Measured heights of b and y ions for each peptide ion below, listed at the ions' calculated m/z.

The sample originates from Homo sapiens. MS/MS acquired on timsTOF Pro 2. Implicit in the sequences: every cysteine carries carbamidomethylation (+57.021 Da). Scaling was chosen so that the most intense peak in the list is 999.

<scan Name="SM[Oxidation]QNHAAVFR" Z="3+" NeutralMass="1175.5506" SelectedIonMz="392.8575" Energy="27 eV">
<moz>307.621 322.187 350.698 407.720 421.256 471.749 477.176 492.293 545.267 563.330 700.389 814.432</moz>
<RelativeIntensity>595 511 533 881 488 645 51 887 612 999 404 393</RelativeIntensity>
<ion>"b5++" "y2" "y6++" "y7++" "y3" "y8++" "b4" "y4" "y9++" "y5" "y6" "y7"</ion>
</scan>

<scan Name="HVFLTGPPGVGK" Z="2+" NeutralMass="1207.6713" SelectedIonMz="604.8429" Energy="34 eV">
<moz>237.135 303.203 360.224 384.203 457.277 497.287 554.330 598.335 611.351 655.356 712.399 752.409 825.483 906.483 972.551 1005.552 1062.573 1071.620</moz>
<RelativeIntensity>410 778 505 394 541 699 358 447 568 389 384 363 410 342 999 184 279 458</RelativeIntensity>
<ion>"b2" "y3" "y4" "b3" "y5" "b4" "y6" "b5" "y7" "b6" "y8" "b7" "y9" "b9" "y10" "b10" "b11" "y11"</ion>
</scan>

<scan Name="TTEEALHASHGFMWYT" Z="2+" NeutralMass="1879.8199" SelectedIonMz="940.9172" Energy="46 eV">
<moz>283.129 461.188 469.208 532.225 600.249 645.309 782.368 853.405 940.437 941.397 1028.429 1077.496 1099.467 1134.517 1236.526 1281.586 1349.609 1412.626 1678.732</moz>
<RelativeIntensity>429 999 999 500 397 237 371 263 941 967 525 327 64 551 391 512 416 378 307</RelativeIntensity>
<ion>"y2" "b4" "y3" "b5" "y4" "b6" "b7" "b8" "b9" "y7" "y8" "b10" "y9" "b11" "y10" "b12" "y11" "b13" "y14"</ion>
</scan>